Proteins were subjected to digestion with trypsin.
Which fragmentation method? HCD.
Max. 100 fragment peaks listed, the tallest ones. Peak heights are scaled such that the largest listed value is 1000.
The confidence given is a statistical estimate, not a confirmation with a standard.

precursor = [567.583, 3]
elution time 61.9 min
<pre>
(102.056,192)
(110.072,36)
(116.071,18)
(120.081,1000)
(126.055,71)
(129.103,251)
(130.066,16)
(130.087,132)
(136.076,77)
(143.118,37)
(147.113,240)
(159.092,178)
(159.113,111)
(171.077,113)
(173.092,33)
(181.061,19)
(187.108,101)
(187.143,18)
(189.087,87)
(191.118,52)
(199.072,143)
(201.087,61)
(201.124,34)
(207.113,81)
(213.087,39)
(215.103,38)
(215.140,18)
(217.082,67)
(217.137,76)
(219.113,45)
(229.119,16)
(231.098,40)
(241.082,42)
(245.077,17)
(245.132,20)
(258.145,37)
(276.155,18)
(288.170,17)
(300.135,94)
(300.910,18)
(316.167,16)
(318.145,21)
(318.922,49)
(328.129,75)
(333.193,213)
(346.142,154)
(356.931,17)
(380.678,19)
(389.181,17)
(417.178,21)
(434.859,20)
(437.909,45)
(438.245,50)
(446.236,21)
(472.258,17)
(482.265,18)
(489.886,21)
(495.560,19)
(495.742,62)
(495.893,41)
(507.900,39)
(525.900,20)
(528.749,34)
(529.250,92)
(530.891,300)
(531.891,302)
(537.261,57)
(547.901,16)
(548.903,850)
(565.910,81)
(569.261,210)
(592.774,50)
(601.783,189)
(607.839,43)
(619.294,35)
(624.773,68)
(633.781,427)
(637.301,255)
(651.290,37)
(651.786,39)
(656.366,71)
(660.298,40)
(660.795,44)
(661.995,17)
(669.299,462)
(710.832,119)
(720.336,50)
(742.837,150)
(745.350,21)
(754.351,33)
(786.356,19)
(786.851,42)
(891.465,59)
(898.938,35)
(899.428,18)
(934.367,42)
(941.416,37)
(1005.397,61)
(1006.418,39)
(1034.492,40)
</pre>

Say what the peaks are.
147.113 is y1 | 333.193 is y2 | 720.336 is y6 | 495.742 is y8++ | 569.261 is y9++ | 633.781 is y10++ | 669.299 is y11++ | 742.837 is y12++ | 495.560 is y12+++ | 786.356 is y13++ | 217.082 is b2 | 129.103 is y1-H2O | 130.087 is y1-NH3 | 316.167 is y2-NH3 | 537.261 is y9-CH4SO++ | 601.783 is y10-CH4SO++ | 624.773 is y10-H2O++ | 637.301 is y11-CH4SO++ | 660.298 is y11-H2O++ | 710.832 is y12-CH4SO++ | 754.351 is y13-CH4SO++ | 199.072 is b2-H2O | 346.142 is b3-H2O | 417.178 is b4-H2O | 102.056 is a1 | 189.087 is a2 | 173.092 is internal AE-CO | 191.118 is internal FA-CO | 201.087 is internal AE | 219.113 is internal FA | 120.081 is immonium F | 159.092 is immonium W | 660.795 is y11-H2O++ isotope

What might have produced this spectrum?
- ESFAEM[Oxidation]NRGSNEWK (high, 99%)